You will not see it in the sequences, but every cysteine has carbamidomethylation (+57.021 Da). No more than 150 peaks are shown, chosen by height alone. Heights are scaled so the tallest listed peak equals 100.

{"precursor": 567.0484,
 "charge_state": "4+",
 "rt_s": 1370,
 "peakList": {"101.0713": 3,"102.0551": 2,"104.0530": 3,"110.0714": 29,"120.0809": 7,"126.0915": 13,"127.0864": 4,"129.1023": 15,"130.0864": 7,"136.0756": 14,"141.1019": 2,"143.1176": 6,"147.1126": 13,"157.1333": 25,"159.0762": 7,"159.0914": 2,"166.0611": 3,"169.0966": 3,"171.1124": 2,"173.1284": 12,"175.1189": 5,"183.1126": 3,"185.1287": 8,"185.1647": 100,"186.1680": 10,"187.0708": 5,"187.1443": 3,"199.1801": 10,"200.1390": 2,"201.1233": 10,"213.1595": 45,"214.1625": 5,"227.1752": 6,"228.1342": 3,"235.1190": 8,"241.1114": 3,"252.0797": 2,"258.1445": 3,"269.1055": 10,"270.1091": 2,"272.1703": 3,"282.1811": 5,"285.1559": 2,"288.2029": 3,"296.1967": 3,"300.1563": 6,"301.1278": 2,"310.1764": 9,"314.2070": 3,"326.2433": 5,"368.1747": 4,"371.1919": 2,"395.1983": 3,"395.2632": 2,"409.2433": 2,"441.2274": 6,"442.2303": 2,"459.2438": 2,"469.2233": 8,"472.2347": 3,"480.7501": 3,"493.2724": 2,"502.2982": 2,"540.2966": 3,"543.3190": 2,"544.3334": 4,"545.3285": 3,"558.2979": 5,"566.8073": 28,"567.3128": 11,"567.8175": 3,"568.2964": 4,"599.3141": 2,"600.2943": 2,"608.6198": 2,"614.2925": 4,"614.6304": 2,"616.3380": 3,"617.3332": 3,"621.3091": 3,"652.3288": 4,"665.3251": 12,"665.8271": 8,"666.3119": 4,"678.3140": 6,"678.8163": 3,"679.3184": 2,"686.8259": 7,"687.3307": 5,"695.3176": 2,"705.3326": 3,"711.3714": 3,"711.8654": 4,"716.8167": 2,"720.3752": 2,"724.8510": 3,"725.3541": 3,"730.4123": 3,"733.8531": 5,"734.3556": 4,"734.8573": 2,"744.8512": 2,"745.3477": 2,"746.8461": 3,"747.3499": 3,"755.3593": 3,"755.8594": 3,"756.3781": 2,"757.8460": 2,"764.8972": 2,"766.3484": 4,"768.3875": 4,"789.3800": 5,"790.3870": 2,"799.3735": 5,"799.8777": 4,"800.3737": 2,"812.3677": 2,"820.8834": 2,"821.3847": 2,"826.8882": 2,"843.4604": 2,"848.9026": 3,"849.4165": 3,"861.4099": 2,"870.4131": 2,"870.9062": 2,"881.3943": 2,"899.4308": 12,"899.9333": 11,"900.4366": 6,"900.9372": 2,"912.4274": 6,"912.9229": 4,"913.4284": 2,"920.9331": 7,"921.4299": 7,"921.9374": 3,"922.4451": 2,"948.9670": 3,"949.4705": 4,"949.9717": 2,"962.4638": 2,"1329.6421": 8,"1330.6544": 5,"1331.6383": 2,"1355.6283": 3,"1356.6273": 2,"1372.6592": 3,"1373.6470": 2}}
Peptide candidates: unassigned
Observed mass: 2264.164 Da

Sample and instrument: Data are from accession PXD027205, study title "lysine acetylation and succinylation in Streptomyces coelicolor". Organism of origin: Streptomyces coelicolor. The study maps lysine acetylation and succinylation in Streptomyces coelicolor and tests how deleting the sirtuin-type deacylases CobB1 and CobB2 changes them. Wild type was profiled for the acetylome, and wild type, ∆SccobB1 and ∆SccobB2 were quantified in three biological replicates after antibody enrichment of acetylated or succinylated peptides. Digestion: trypsin. Fragmentation was carried out by HCD, with Q Exactive HF-X as the instrument.